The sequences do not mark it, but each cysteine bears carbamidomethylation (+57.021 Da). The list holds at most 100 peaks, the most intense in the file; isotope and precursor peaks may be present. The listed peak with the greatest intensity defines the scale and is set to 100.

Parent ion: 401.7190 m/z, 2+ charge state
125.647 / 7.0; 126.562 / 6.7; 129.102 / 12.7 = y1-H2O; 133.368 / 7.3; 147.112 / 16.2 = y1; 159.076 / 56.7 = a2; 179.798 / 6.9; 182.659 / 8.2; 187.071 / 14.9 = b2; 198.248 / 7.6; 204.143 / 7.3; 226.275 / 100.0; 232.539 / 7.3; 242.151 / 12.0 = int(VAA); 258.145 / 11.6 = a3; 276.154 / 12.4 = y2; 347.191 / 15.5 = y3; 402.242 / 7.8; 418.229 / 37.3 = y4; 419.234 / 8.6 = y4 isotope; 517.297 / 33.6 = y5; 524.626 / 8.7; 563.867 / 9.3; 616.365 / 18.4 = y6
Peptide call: DAVVAAEK (prob. 0.99)
Modified residues: none
Chemical formula: C34H59N9O13
Theoretical neutral mass: 801.4232 Da
Precursor error: +0.3 ppm
Cleavages seen: 6 of 7
Neutral mass: 801.423 Da

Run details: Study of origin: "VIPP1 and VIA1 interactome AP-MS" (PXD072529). Organisms in this study: Synechocystis sp. PCC 6803 and Chlamydomonas reinhardtii. Experimental condition: extract: co-immunoprecipitation eluate, in-gel trypsin digest. Digestion was done with trypsin. The peptide ions were fragmented by HCD.